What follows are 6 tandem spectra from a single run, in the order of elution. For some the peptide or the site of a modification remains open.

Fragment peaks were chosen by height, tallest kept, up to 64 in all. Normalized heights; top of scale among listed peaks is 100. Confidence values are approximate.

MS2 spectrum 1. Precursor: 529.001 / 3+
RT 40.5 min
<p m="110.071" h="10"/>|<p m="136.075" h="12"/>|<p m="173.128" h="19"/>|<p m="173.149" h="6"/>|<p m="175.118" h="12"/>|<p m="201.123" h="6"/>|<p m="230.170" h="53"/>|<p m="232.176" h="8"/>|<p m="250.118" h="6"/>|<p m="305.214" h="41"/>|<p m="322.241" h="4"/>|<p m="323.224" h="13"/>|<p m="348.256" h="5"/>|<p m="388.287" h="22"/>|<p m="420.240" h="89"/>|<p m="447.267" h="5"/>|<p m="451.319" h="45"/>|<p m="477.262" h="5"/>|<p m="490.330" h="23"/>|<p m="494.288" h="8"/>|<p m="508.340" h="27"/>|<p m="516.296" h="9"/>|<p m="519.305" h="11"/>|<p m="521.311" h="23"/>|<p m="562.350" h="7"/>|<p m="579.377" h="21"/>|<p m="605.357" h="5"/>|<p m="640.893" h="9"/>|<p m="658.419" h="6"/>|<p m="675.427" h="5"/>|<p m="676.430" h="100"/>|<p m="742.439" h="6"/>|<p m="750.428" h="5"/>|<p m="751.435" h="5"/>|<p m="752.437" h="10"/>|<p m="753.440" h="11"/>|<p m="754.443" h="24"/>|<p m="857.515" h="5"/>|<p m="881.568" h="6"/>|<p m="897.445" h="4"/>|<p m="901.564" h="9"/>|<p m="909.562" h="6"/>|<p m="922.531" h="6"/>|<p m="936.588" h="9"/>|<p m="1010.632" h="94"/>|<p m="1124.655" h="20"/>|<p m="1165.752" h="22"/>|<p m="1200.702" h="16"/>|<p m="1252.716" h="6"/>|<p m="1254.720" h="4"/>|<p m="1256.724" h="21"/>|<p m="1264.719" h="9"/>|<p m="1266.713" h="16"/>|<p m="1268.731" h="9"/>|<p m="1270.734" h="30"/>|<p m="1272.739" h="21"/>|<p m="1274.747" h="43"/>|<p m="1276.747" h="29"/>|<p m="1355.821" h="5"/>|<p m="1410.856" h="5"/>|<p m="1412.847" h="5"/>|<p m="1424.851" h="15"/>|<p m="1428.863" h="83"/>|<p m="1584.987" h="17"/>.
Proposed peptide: [TMTpro]-N[Deamidated]GK[TMTpro]PAGK[TMTpro]
Probability correct: 99%
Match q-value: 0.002; Taxon: Mus musculus; Neutral mass: 1583.981 Da
Interpreted peaks: y1 = 451.319, y2 = 508.340, y3 = 579.377, y4 = 676.430, y6 = 1165.752, b1 = 420.240, b2 = 477.262, b3 = 909.562, y2-H2O = 490.330, y3-NH3 = 562.350, y4-H2O = 658.419, a3 = 881.568, p = 1584.987, cleaved tag = 305.214

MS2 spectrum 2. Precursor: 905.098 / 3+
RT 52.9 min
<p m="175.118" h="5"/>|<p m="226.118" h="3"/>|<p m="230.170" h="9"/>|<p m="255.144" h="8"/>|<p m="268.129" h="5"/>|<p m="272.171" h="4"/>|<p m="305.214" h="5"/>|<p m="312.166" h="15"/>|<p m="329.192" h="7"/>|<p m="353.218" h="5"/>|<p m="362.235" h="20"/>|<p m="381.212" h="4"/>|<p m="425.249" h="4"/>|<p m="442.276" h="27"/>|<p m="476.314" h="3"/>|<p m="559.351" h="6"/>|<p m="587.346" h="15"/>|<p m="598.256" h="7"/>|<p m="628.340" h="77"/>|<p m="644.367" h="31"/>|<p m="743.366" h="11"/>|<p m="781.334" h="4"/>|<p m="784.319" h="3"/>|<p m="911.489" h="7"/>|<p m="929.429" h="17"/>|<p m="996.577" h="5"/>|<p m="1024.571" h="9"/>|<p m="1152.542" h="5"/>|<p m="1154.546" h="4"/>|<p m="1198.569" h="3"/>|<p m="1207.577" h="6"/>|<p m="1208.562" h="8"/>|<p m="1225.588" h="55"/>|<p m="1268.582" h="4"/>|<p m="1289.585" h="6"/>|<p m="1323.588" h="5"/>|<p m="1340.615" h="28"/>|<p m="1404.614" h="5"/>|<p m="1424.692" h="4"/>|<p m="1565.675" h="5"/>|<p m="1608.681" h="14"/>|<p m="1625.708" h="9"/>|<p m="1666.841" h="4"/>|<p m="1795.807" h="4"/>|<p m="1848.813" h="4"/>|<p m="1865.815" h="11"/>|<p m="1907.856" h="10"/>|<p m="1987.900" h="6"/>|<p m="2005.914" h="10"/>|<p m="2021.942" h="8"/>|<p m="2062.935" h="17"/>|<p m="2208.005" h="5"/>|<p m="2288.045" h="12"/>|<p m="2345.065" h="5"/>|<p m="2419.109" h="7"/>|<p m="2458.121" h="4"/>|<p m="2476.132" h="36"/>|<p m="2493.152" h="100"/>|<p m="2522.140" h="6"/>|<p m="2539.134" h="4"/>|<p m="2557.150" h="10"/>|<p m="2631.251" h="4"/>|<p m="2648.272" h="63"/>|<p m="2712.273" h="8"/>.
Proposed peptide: [TMTpro]-GPQGPP[Oxidation]GLP[Oxidation]GDDGM[Oxidation]RGEDGEIGPR
Probability correct: 70%
Competing matches: [TMTpro]-GPQGP[Oxidation]PGLP[Oxidation]GDDGM[Oxidation]RGEDGEIGPR 5%
Positional isomers that this scan does not fully resolve.
Neutral mass: 2712.272 Da
Interpreted peaks, assuming the first: y1 = 175.118, y2 = 272.171, y3 = 329.192, y4 = 442.276, y6 = 628.340, y7 = 743.366, y9 = 929.429, y12 = 1289.585, y13 = 1404.614, b1 = 362.235, b3 = 587.346, b4 = 644.367, b7 = 911.489, b8 = 1024.571, b12 = 1424.692, y2-NH3 = 255.144, y3-NH3 = 312.166, y4-NH3 = 425.249, y12-CH4SO = 1225.588, y13-CH4SO = 1340.615, y16-CH4SO = 1625.708, y18-CH4SO = 1795.807, y20-CH4SO = 2005.914, y21-CH4SO = 2062.935, y23-CH4SO = 2288.045, b18-CH4SO = 2021.942, b20-CH4SO = 2208.005, b23-NH3 = 2522.140, a3 = 559.351, a8 = 996.577, int(GPP[Oxidation]) = 268.129, int(PP[Oxidation]GL) = 381.212, cleaved tag = 305.214

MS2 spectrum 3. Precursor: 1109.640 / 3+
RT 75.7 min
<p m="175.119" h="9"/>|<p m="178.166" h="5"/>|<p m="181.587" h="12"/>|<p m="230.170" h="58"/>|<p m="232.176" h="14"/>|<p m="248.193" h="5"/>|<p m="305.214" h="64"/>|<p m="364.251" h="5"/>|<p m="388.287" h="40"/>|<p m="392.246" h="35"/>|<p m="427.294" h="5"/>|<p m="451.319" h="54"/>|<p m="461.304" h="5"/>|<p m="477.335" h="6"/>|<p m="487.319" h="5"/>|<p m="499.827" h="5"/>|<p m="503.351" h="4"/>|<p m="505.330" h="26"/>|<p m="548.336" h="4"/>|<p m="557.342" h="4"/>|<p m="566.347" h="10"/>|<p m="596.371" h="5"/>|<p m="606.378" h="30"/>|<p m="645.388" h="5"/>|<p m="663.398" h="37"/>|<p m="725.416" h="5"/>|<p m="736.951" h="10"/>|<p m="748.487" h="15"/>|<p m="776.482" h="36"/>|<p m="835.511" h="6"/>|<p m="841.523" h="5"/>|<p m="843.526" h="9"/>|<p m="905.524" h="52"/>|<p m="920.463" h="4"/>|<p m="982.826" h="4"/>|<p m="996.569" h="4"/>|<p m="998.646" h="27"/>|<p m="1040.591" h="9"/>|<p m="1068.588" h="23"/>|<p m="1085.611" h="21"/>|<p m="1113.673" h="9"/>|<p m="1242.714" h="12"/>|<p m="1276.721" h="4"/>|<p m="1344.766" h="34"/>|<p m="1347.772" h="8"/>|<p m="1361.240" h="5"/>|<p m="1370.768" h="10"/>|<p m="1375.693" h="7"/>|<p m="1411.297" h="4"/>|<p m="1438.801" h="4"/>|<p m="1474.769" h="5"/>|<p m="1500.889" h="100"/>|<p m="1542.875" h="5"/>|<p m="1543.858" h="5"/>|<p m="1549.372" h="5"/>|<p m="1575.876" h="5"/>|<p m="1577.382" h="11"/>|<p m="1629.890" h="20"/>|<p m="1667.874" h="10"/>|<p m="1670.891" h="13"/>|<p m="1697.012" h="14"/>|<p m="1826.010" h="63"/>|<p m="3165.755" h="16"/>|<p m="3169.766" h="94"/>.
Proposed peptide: [TMTpro]-SLTGIEYK[TMTpro]PVSATGAEDK[TMTpro]DK[TMTpro] at M+1
Probability correct: 99%
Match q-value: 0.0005; Taxon: Mus musculus; Neutral mass: 3325.898 Da (M+1 peak)
Interpreted peaks: y1 = 451.319, y2 = 566.347, y3 = 998.646, y3^2 = 499.827, y4 = 1113.673, y4^2 = 557.342, y5 = 1242.714, y7 = 1370.768, y10 = 1629.890, y12 = 1826.010, y18^2 = 1411.297, b1 = 392.246, b2 = 505.330, b3 = 606.378, b4 = 663.398, b5 = 776.482, b6 = 905.524, b7 = 1068.588, b8 = 1500.889, b10 = 1697.012, y2-H2O = 548.336, b2-H2O = 487.319, b4-H2O = 645.388, a1 = 364.251, a2 = 477.335, a5 = 748.487, a7 = 1040.591, int(YK[TMTpro]) = 596.371, int(EYK[TMTpro]) = 725.416, cleaved tag = 305.214

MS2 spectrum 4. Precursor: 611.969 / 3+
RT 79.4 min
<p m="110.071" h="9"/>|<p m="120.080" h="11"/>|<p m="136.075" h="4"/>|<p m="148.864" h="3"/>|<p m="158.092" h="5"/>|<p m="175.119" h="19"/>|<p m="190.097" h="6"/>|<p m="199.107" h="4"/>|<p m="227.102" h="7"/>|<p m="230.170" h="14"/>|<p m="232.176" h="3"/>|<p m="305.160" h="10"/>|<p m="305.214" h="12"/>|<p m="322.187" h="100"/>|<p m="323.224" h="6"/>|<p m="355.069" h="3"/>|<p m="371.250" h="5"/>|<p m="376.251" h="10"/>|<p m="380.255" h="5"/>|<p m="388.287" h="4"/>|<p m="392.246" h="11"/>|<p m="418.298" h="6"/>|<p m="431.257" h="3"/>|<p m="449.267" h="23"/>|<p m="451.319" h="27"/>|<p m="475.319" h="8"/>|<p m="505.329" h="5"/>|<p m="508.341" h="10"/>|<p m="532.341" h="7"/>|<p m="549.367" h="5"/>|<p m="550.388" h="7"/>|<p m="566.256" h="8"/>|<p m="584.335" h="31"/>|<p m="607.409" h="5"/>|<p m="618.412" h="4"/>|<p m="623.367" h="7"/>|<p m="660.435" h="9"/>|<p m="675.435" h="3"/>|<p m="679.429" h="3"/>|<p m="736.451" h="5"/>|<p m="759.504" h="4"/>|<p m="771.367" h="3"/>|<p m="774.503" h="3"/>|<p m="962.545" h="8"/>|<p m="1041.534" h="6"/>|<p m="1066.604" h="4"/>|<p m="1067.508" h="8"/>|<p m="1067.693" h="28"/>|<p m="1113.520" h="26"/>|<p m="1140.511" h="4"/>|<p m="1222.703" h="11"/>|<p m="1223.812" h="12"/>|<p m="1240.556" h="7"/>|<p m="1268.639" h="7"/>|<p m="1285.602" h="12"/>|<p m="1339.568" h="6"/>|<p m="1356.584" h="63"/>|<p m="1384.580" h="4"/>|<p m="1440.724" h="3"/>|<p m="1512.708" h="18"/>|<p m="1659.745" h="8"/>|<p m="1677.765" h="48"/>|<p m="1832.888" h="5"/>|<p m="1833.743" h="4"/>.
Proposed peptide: [TMTpro]-AGTQIENIDEDFR and a sodium ion in place of a proton (+21.982 Da), position not fixed by the fragments
Probability correct: 30%
Neutral mass: 1832.885 Da
Interpreted peaks: y1 = 175.119, y2 = 322.187, y4 = 566.256, b1 = 376.251, b9 = 1268.639, b11 = 1512.708, y1-NH3 = 158.092, y2-NH3 = 305.160, immonium F = 120.080, cleaved tag = 305.214

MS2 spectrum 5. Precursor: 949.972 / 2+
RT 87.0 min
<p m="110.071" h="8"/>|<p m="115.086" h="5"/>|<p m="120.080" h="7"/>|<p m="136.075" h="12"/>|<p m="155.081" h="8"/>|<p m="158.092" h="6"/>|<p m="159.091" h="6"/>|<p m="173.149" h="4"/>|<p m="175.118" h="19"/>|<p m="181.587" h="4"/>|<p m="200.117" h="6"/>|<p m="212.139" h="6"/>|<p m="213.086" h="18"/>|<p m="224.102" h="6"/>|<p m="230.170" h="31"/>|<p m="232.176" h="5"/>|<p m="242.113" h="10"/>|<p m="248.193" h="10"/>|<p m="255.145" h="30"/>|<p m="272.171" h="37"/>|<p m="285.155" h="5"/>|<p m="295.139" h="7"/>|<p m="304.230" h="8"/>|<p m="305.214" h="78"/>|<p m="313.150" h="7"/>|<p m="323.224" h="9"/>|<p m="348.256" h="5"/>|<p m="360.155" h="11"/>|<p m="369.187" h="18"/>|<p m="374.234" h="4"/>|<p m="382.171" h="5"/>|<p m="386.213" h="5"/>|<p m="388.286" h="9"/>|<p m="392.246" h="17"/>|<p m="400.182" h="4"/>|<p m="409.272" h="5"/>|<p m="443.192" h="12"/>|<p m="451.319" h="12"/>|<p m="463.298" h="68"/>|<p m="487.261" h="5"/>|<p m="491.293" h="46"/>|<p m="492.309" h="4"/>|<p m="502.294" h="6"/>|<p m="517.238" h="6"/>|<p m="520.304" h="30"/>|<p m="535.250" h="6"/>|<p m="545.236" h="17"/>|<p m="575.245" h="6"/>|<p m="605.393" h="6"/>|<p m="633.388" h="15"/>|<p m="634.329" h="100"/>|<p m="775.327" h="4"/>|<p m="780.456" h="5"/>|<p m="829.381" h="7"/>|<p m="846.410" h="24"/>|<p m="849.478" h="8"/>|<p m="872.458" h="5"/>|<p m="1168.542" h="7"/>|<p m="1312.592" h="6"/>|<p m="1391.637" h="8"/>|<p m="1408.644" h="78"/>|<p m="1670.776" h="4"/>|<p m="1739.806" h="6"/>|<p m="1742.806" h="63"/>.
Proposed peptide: [TMTpro]-WPGSASYPDFTNPR
Probability correct: 99%
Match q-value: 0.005; Taxon: Mus musculus; Neutral mass: 1897.929 Da
Interpreted peaks: y1 = 175.118, y2 = 272.171, y3 = 386.213, y4 = 487.261, y5 = 634.329, y7 = 846.410, y13 = 1408.644, b1 = 491.293, y1-NH3 = 158.092, y2-NH3 = 255.145, y3-NH3 = 369.187, y7-NH3 = 829.381, b6-H2O = 872.458, a1 = 463.298, int(PG) = 155.081, int(PD) = 213.086, int(PGS-H2O) = 224.102, int(PGS) = 242.113, int(TNP-H2O) = 295.139, int(TNP) = 313.150, int(PDF) = 360.155, int(PGSAS) = 400.182, int(PDFTN) = 575.245, immonium F = 120.080, immonium Y = 136.075, immonium W = 159.091, cleaved tag = 305.214

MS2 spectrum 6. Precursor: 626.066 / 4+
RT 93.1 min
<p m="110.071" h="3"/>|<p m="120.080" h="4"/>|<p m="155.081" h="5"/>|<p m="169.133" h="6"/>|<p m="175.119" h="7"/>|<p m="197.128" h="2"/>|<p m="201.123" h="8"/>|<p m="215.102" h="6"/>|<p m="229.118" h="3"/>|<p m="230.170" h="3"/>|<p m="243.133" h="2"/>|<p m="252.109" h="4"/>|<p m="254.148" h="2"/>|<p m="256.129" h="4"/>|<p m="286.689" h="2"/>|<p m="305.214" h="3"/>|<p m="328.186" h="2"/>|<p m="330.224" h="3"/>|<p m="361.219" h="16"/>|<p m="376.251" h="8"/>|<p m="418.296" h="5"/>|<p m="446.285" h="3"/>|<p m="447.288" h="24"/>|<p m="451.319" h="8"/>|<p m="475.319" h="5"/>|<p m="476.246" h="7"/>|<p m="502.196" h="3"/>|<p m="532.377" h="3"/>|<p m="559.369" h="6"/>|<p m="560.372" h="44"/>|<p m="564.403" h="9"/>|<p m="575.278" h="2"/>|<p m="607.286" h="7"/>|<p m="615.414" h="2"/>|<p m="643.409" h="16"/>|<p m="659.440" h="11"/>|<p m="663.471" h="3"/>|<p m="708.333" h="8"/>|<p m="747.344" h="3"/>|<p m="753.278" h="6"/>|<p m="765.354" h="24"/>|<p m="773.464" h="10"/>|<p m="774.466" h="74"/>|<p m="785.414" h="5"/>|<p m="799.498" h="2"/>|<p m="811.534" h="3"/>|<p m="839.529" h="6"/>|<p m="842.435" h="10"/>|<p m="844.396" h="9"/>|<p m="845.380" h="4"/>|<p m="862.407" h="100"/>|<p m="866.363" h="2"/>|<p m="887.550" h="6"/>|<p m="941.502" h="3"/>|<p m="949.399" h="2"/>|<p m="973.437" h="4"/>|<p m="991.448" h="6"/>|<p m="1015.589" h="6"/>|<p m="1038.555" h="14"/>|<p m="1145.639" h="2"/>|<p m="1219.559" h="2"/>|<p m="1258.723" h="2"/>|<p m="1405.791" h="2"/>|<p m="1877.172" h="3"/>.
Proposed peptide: NHQEEDLTEFLC[Carbamidomethyl]ANHVLK[TMTpro]
Probability correct: 90%
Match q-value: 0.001; Taxon: Mus musculus; Neutral mass: 2500.235 Da
Interpreted peaks: y1 = 451.319, y2 = 564.403, y3 = 663.471, y7 = 1145.639, y8 = 1258.723, y9 = 1405.791, b2 = 252.109, b6 = 753.278, b7 = 866.363, b8-H2O = 949.399, immonium H = 110.071, immonium F = 120.080, cleaved tag = 305.214

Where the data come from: Sample from Mus musculus. Proteins were subjected to digestion with trypsin. Spectrometer: Orbitrap Fusion Lumos.